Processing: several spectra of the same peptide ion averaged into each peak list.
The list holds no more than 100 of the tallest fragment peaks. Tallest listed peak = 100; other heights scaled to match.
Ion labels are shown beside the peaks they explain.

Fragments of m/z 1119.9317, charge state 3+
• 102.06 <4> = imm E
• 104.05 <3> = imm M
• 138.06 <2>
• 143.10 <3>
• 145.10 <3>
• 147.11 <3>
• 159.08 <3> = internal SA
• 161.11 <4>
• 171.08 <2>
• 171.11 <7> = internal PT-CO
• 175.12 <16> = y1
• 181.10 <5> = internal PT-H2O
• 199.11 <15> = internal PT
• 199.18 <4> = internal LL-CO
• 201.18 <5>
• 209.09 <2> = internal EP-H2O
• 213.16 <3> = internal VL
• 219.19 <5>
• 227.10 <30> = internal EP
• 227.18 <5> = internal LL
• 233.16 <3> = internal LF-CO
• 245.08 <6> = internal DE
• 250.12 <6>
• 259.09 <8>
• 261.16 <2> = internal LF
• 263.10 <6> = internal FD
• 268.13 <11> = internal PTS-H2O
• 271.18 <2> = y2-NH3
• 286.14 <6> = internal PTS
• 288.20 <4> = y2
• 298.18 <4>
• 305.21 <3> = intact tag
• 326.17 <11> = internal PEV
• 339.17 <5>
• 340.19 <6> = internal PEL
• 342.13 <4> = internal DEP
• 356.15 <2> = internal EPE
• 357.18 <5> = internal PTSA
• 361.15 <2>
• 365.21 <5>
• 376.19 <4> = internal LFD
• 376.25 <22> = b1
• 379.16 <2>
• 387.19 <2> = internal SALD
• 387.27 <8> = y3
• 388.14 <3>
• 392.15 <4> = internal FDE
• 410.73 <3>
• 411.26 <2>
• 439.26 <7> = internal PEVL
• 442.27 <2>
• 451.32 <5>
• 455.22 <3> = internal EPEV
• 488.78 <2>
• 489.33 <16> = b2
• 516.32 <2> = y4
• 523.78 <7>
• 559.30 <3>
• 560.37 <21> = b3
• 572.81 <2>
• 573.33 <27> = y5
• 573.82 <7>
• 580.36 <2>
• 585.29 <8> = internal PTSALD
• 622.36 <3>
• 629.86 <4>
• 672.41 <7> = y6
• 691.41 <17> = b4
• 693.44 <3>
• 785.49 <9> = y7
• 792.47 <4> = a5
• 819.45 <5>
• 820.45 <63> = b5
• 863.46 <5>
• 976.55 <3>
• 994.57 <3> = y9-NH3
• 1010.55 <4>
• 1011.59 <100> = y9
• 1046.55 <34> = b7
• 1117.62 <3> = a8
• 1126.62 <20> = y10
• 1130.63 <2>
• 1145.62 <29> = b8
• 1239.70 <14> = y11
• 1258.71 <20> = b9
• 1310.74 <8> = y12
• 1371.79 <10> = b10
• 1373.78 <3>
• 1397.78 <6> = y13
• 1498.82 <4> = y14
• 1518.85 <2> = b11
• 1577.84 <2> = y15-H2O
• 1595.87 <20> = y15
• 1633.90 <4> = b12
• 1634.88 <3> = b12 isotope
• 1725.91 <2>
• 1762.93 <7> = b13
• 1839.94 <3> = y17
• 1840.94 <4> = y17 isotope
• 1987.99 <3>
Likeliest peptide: (+304.21)-ALAMEPEVLLFDEPTSALDPELVGEVLR
Match probability: 99%
Alternatives: -
Mods: an iTRAQ 8-plex tag on the N-terminus
Calculated monoisotopic mass: 3356.7732 Da
Protein's organism: Escherichia coli

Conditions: Sample: Escherichia coli. Ion dissociation was performed by HCD.